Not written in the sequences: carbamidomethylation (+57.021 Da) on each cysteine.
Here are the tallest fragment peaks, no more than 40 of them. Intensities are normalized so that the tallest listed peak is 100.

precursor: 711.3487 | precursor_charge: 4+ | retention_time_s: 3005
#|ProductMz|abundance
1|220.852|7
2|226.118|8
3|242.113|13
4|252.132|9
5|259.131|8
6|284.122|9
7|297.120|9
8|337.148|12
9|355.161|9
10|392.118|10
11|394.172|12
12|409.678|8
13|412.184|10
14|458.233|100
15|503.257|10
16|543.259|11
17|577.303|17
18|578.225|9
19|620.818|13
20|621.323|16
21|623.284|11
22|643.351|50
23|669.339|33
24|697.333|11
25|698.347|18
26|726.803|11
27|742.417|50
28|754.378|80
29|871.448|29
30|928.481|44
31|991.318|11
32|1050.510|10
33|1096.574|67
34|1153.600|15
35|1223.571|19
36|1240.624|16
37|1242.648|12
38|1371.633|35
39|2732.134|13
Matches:
#1 GEQGPPGPP[+15.9949]GFQGLP[+15.9949]GPSGPAGEVGKPGER, unlikely
#2 GEQGPP[+15.9949]GPPGFQGLP[+15.9949]GPSGPAGEVGKPGER, unlikely
Positional isomers that this scan does not fully resolve.
Neutral mass: 2841.366 Da
Assignments for the first candidate: 458.233 [y4]; 754.378 [y16 2+]; 1096.574 [y11]; 742.417 [y7]; 643.351 [y6]; 928.481 [y9]; 669.339 [y14 2+]; 871.448 [y8]; 577.303 [y12 2+]; 621.323 [y13 2+ isotope]; 1240.624 [y13]; 1153.600 [y12]; 620.818 [y13 2+]; 242.113 [int. GPS]; 543.259 [int. PP[+15.9949]GFQ]; 623.284 [b7]; 412.184 [int. EQGP]; 503.257 [y16 3+]; 284.122 [int. PGE]; 355.161 [int. P[+15.9949]GPS]; 297.120 [b3-H2O]; 252.132 [int. GPP]; 226.118 [int. GPA]

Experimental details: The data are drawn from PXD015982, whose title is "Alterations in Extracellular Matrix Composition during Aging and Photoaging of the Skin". Species: Homo sapiens. The study examines how intrinsic aging and photoaging change the proteomic composition of the human dermal extracellular matrix. Skin from six donors in two groups (likely young and aged) was sampled at the hip, the inner arm (sun-protected) and the forearm (sun-exposed). Each sample was split into sequential cellular, soluble ECM and insoluble ECM fractions, which were analysed separately. Sample conditions: material: skin, hip; extract: insoluble ECM fraction (CNBr digest). Digestion: trypsin. Spectra were recorded on LTQ Orbitrap Velos using HCD fragmentation.